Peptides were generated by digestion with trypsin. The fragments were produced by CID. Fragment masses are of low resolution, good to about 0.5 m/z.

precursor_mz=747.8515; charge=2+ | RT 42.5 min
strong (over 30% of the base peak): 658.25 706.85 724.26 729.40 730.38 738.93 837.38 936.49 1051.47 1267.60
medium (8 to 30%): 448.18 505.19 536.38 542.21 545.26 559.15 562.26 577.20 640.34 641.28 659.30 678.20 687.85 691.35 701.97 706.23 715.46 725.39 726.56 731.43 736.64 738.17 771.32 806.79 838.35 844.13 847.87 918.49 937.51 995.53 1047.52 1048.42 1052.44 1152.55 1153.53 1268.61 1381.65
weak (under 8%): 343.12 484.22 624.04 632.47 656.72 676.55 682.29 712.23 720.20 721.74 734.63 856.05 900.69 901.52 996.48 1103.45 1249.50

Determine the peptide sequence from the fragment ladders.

At charge 2+, a precursor m/z of 747.8515 gives a neutral mass of 1493.688 Da.

Here is the y series, read from the C-terminus and starting from water plus a proton (19.018):
y? 448.18: +429.16 = unidentified residues
y? 577.20: +129.02 = E
y? 724.26: +147.06 = F
y? 837.38: +113.12 = L/I
y? 936.49: +99.11 = V
y? 1051.47: +114.98 = D
y? 1152.55: +101.08 = T
y? 1267.60: +115.05 = D
y? 1381.65: +114.05 = N
From the last y ion to the whole peptide (MH+): 113.05 = L/I

Reading from the N-terminal end, the b series starts at a proton (1.007):
b? 343.12: +342.11 = maybe R + W; order not shown
b? 559.15: +216.03 = maybe D + T, or E + S; order not shown
b? 658.25: +99.10 = V
b? 771.32: +113.07 = L/I
b? 918.49: +147.17 = F
b? 1047.52: +129.03 = E
MH+ - H2O - last b ion: 429.17 = unidentified residues

What the steps support is LNDTDVLFE[gap 429.16]; they leave the rest open. Leu and Ile weigh the same, so both are written L.

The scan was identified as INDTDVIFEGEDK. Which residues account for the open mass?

GEDK weighs 429.186, for the gap of 429.16.
Peptide mass: 1493.689 Da (calculated).

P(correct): 99%
Fragment matches: b(3) = 343.12, y(4) = 448.18, b(5)-NH3 = 542.21, b(5) = 559.15, y(5) = 577.20, b(6)-H2O = 640.34, b(6)-NH3 = 641.28, b(6) = 658.25, b(6) M+1 = 659.30, y(12)-H2O²⁺ = 682.29, y(12)²⁺ = 691.35, y(6) = 724.26, y(6) M+1 = 725.39, p-H2O²⁺ = 738.93, b(7) = 771.32, y(7) = 837.38, y(7) M+1 = 838.35, b(8)-NH3 = 901.52, b(8) = 918.49, y(8) = 936.49, y(8) M+1 = 937.51, b(9) = 1047.52, b(9) M+1 = 1048.42, y(9) = 1051.47, y(9) M+1 = 1052.44, y(10) = 1152.55, y(10) M+1 = 1153.53, y(11)-H2O = 1249.50, y(11) = 1267.60, y(11) M+1 = 1268.61, y(12) = 1381.65